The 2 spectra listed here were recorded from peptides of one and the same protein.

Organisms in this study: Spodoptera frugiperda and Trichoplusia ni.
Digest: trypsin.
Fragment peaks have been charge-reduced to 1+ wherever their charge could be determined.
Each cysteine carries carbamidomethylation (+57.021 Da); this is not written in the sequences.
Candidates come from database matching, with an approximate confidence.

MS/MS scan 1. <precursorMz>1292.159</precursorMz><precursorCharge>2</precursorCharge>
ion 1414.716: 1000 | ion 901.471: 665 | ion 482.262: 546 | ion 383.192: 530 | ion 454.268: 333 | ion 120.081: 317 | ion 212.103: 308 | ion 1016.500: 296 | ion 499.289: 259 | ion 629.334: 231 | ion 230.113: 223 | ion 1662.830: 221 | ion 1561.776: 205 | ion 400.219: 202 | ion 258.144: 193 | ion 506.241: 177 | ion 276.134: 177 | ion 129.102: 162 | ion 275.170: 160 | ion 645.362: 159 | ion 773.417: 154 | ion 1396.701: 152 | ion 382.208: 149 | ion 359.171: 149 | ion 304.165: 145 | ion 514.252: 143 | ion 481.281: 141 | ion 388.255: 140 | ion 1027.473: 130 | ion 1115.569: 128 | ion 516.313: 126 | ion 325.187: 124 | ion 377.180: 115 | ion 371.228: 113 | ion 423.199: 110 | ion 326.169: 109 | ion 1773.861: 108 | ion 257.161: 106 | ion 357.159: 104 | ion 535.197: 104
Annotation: y2 (275.170); y3 (388.255); y4 (516.313); y5 (645.362); y6 (773.417); y8 (901.471); y9 (1016.500); y10 (1115.569); y13 (1414.716); y14 (1561.776); y15 (1662.830); b2 (230.113); b4 (400.219); b5 (499.289); y1-H2O (129.102); y2-H2O (257.161); y2-NH3 (258.144); y3-NH3 (371.228); y13-H2O (1396.701); y16-NH3 (1773.861); b2-H2O (212.103); b3-H2O (325.187); b3-NH3 (326.169); b4-H2O (382.208); b4-NH3 (383.192); b5-H2O (481.281); b5-NH3 (482.262); b6-NH3 (629.334); int FQ (276.134); int GVF (304.165); int FQT-H2O (359.171); int FQT (377.180); int FFQ (423.199); int PTTVD (514.252); immonium F (120.081)
Call: QTIGVFFQTFPTTVDGAQEQIQK (confident)

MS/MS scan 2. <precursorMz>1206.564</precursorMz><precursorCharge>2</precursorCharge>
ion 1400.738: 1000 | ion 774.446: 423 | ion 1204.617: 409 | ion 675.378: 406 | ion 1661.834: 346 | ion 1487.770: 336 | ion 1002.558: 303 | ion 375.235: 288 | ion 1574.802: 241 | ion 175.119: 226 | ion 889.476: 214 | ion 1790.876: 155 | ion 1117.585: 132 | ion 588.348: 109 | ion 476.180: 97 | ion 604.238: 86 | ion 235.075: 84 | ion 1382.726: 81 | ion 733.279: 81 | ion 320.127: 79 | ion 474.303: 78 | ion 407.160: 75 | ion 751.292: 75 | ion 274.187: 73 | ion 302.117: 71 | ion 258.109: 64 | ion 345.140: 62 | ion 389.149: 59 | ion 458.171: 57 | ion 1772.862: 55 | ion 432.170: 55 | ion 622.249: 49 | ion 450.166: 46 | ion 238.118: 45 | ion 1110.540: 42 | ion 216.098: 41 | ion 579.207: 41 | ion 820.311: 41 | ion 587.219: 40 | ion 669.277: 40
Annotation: y1 (175.119); y2 (274.187); y3 (375.235); y4 (474.303); y5 (588.348); y6 (675.378); y7 (774.446); y8 (889.476); y9 (1002.558); y10 (1117.585); y11 (1204.617); y13 (1400.738); y14 (1487.770); y15 (1574.802); y16 (1661.834); y17 (1790.876); b3 (320.127); b4 (407.160); b6 (622.249); b7 (751.292); y13-H2O (1382.726); y17-H2O (1772.862); b3-H2O (302.117); b4-H2O (389.149); b5-H2O (476.180); b6-H2O (604.238); b7-H2O (733.279); b8-H2O (820.311); int SQ (216.098); int M(ox)S (235.075); int QE (258.109); int SQE (345.140); int SSQE (432.170); int M(ox)SSQ (450.166)
Call: ATM(ox)SSQESSSPVSDLDVSNVTVR (confident)

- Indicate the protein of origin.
  Condensin complex subunit 3 isoform X1 (LOC118274883, A0A9R0DT66, Spodoptera frugiperda).

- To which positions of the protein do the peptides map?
  QTIGVFFQTFPTTVDGAQEQIQK (766-788), ATMSSQESSSPVSDLDVSNVTVR (1127-1149).

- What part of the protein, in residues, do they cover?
  Sequence coverage: 46/1278 residues, 4%.